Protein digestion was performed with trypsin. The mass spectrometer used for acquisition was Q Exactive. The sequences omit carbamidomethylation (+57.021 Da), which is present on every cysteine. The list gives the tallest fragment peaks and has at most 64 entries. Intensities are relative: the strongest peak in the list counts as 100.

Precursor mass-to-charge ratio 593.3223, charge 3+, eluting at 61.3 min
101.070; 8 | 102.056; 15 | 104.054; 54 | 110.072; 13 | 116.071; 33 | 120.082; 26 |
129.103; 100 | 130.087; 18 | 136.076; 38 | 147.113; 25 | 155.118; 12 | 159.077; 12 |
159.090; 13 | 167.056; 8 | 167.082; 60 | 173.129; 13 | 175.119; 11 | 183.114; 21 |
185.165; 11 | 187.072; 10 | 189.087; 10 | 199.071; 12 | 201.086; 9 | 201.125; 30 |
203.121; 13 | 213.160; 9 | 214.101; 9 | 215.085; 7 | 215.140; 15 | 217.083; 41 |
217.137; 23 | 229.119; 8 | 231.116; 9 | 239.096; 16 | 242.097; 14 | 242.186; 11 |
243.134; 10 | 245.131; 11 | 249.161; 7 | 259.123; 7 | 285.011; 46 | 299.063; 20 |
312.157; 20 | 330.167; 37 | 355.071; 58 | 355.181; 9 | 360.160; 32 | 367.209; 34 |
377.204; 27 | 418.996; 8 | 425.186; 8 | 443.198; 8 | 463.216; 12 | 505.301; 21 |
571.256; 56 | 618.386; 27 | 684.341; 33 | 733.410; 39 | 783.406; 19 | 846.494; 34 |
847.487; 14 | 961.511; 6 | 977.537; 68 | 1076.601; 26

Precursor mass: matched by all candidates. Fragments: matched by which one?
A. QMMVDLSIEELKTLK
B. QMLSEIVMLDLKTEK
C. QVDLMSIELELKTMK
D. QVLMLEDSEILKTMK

Candidate B: QMLSEIVMLDLKTEK.

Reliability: secure, 99%
Fragment assignments: y1 +K = 147.113; y3 +TE = 377.204; y4 +K = 505.301; y5 +L = 618.386; y6 +D = 733.410; y6^2 = 367.209; y7 +L = 846.494; y8 +M = 977.537; y9 +V = 1076.601; y1-18 = 129.103; y1-17 = 130.087; b2-18 = 242.097; b3-18 = 355.181; b4-17 = 443.198; b5-18 = 571.256; b6-18 = 684.341; b7-18 = 783.406; a1 = 101.070; int(LSE-18) = 312.157; int(LSE) = 330.167; int(MLD) = 360.160; E immonium = 102.056; M immonium = 104.054